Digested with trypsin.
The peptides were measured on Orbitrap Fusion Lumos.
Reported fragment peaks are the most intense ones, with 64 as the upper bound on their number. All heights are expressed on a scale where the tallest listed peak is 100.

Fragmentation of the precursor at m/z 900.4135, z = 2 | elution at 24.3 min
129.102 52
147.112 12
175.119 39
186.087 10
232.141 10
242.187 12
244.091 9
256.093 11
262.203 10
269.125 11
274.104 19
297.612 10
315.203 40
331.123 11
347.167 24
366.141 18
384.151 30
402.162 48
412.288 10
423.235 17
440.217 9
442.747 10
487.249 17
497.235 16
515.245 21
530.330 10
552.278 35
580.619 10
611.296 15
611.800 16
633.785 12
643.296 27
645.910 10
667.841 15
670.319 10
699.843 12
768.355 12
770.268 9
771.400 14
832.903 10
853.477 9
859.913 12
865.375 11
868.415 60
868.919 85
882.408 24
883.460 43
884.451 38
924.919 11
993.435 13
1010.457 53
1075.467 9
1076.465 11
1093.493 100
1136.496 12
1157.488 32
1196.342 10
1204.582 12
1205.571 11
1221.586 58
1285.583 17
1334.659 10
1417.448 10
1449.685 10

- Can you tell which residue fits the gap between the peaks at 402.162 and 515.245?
  Observed difference: 113.083. Matching residue: leucine or isoleucine (L/I). Residue mass: 113.084.

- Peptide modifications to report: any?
  Yep: oxidation on M8.

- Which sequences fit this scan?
  AGGTDIKM(ox)QNTDEFTR (confident, 99%)

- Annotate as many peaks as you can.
  175.119 → y1
423.235 → y3
552.278 → y4
768.355 → y6
1010.457 → y8
1157.488 → y9
1285.583 → y10
643.296 → y10²⁺
699.843 → y11²⁺
186.087 → b3
402.162 → b5
515.245 → b6
865.375 → y7-NH3
993.435 → y8-NH3
1093.493 → y9-CH4SO
1221.586 → y10-CH4SO
611.296 → y10-CH4SO²⁺
667.841 → y11-CH4SO²⁺
269.125 → b4-H2O
384.151 → b5-H2O
497.235 → b6-H2O
487.249 → a6
868.415 → p-CH4SO²⁺
256.093 → int GTD-H2O
274.104 → int GTD
331.123 → int NTD
611.800 → y10-CH4SO²⁺ 13C
868.919 → p-CH4SO²⁺ 13C

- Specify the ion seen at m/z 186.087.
  The peak at m/z 186.087 comes from b3, that is, the first 3 residues (AGG), charge 1+.

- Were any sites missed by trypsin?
  The enzyme failed to cut after K7, giving a count of 1.